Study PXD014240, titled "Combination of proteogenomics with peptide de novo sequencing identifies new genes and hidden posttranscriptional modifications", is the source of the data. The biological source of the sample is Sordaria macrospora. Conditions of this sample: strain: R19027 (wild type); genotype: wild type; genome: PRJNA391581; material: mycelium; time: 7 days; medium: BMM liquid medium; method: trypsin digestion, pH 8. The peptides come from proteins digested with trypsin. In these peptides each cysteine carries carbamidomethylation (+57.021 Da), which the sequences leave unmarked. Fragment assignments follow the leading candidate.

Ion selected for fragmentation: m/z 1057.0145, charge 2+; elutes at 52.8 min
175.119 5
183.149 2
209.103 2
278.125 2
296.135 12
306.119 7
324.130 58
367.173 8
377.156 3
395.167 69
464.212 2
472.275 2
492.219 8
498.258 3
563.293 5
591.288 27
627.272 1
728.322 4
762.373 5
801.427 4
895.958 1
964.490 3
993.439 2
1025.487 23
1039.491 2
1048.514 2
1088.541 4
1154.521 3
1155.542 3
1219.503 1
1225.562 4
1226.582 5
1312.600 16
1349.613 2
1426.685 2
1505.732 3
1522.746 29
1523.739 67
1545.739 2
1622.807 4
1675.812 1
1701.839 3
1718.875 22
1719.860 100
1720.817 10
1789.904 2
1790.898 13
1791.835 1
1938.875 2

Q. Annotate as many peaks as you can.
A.
| m/z | ion |
|---|---|
| 175.119 | y1 |
| 209.103 | int(HA) |
| 296.135 | a3 |
| 306.119 | b3-18 |
| 324.130 | b3 |
| 367.173 | a4 |
| 377.156 | b4-18 |
| 395.167 | b4 |
| 464.212 | y4 |
| 492.219 | b5 |
| 498.258 | int(PISAE) |
| 563.293 | a6 |
| 591.288 | b6 |
| 627.272 | y5 |
| 728.322 | y6 |
| 801.427 | b8 |
| 1025.487 | y9 |
| 1048.514 | parent-17^2+ |
| 1088.541 | b11 |
| 1154.521 | y10 |
| 1225.562 | y11 |
| 1312.600 | y12 |
| 1505.732 | y14-17 |
| 1522.746 | y14 |
| 1701.839 | y16-17 |
| 1718.875 | y16 |
| 1789.904 | y17 |
| 1938.875 | b19 |

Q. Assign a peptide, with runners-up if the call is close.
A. [Acetyl]-GSHAPVPISAEPTVTYSSDR
Match probability: 0.99